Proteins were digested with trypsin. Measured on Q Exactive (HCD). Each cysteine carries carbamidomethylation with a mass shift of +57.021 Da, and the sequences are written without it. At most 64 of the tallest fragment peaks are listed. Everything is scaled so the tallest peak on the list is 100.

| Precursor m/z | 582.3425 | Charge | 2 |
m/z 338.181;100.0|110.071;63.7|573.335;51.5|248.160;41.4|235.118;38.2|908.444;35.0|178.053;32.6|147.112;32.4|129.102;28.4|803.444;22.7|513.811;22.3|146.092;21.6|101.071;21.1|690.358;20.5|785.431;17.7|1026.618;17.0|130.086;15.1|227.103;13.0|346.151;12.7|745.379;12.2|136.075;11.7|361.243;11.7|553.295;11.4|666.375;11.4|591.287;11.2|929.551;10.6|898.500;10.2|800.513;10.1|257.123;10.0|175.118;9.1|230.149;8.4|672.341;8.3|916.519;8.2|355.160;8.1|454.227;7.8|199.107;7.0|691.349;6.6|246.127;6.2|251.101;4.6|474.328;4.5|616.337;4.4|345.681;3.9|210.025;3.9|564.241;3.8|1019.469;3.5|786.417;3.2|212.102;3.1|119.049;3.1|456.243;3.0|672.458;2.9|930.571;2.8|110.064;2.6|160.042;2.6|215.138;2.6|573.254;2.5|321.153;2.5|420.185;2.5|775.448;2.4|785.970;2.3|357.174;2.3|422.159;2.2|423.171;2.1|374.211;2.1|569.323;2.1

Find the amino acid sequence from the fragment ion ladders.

The precursor has m/z 582.3425 and charge 2+, which gives a neutral mass of 1162.670 Da.

y series read C-terminus first; origin at water plus a proton (19.018):
y1 147.112: +128.094 = K
y2 248.160: +101.048 = T
y3 361.243: +113.083 = L/I
y4 474.328: +113.085 = L/I
y6 672.458: +198.130 = tentatively V + V
y7 800.513: +128.055 = Q
y8 929.551: +129.038 = E
y9 1026.618: +97.067 = P
From the last y ion to the intact peptide (MH+): 137.06 = H

b series | from N-terminus | start H+ (1.007):
b2 235.118: +234.111 = maybe A + Y, or F + S, or H + P; order not shown
b? 591.287: +356.169 = an unread stretch
b? 690.358: +99.071 = V
b? 803.444: +113.086 = L/I
b? 916.519: +113.075 = L/I
MH+ minus water minus the last b ion: 229.15 = maybe K + T; order not shown

Joining the ladders at b 591.287 and y 672.458: 99.06 = V

HPEQVVIITK is the matched peptide, and its calculated mass is 1162.671 Da. The steps do not tell L from I, so the letters chosen there are not shown by the ladders.

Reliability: near certain
Peaks accounted for: 101.071: imm Q, 110.071: imm H, 129.102: y1-H2O, 130.086: y1-NH3, 147.112: y1, 199.107: PE-CO internal, 215.138: IT internal, 227.103: PE internal, 230.149: y2-H2O, 235.118: b2, 248.160: y2, 345.681: b6++, 346.151: b3-H2O, 355.160: PEQ internal, 357.174: EQV internal, 361.243: y3, 454.227: PEQV internal, 456.243: EQVV internal, 474.328: y4, 513.811: y9++, 553.295: PEQVV internal, 573.335: precursor-H2O++, 591.287: b5, 666.375: PEQVVI internal, 672.341: b6-H2O, 672.458: y6, 690.358: b6, 775.448: a7, 785.431: b7-H2O, 786.417: b7-NH3, 800.513: y7, 803.444: b7, 898.500: b8-H2O, 916.519: b8, 929.551: y8, 1026.618: y9